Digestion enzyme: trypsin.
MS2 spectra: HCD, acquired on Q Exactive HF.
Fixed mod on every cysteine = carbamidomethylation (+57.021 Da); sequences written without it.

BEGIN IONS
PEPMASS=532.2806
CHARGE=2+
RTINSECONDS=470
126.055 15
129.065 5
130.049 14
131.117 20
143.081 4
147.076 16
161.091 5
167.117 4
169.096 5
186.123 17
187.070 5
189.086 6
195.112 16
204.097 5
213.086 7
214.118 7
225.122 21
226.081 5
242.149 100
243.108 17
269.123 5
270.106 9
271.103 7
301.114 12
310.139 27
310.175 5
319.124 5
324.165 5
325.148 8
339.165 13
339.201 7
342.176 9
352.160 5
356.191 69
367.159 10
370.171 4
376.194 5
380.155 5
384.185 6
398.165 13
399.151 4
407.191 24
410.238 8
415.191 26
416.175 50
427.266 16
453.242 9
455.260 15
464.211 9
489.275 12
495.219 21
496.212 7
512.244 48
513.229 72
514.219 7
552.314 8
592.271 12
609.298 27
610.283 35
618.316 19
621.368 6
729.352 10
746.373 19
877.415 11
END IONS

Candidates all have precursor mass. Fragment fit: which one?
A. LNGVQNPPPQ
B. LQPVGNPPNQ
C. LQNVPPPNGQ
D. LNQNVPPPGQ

C, which is LQNVPPPNGQ. b and y ions matched to peaks: 1 for A, 3 for B, 9 for C and 3 for D.

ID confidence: very high
Assignments: {"y1-H2O": 129.065, "y1-NH3": 130.049, "y1": 147.076, "int PP-CO": 167.117, "int NV-CO": 186.123, "y2-NH3": 187.070, "int PP": 195.112, "y2": 204.097, "int NV": 214.118, "b2-NH3": 225.122, "b2": 242.149, "int QN": 243.108, "int PNG": 269.123, "y3-NH3": 301.114, "b3-NH3": 339.165, "int QNV": 342.176, "b3": 356.191, "y4-NH3": 398.165, "y4": 415.191, "a4": 427.266, "b4": 455.260, "y5-NH3": 495.219, "y5": 512.244, "b5": 552.314, "y6-NH3": 592.271, "y6": 609.298}